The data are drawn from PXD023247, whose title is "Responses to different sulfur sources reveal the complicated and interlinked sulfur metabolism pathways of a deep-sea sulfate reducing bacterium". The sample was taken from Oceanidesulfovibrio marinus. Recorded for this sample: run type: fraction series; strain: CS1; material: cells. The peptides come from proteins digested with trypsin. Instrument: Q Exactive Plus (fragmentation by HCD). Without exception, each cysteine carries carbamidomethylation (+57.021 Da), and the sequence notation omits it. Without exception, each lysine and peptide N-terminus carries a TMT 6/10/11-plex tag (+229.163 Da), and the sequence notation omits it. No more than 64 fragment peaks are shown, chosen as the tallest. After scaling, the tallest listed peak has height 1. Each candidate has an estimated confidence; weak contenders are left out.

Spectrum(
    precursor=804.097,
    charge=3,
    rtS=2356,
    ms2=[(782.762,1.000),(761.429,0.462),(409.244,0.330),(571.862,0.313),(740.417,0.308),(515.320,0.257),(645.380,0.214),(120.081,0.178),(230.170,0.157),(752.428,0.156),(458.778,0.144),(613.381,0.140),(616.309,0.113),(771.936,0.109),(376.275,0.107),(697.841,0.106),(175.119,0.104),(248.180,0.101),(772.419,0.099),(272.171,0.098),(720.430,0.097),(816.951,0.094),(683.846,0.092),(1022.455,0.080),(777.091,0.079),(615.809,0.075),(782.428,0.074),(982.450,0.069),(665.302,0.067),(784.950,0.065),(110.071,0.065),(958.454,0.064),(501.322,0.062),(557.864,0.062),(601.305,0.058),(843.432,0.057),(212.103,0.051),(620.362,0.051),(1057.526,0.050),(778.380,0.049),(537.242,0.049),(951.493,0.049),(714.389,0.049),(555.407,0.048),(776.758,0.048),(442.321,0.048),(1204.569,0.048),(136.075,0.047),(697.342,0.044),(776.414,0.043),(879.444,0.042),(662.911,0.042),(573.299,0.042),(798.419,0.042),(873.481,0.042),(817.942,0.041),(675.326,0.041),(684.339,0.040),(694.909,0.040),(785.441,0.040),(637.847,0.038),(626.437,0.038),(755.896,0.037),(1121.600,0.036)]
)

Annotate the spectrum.
175.119,y1
230.170,tag ion
409.244,b3^2
458.778,b4^2
515.320,b5^2
537.242,y5
571.862,b6^2
601.305,y6-CH4SO
645.380,b7^2
665.302,y6
694.909,b8^2
714.389,y7-CH4SO
752.428,b9^2
778.380,y7
782.762,precursor-CH4SO^3
798.419,precursor-NH3^3
816.951,b10^2
843.432,y8-CH4SO
958.454,y9-CH4SO
1022.455,y9
1057.526,y10-CH4SO

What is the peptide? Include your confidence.
1. DKDVLLM[+15.9949]VDEIQTGM[+15.9949]GR	confident, 99%

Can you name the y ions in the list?
y1, y5, y6, y7 and y9.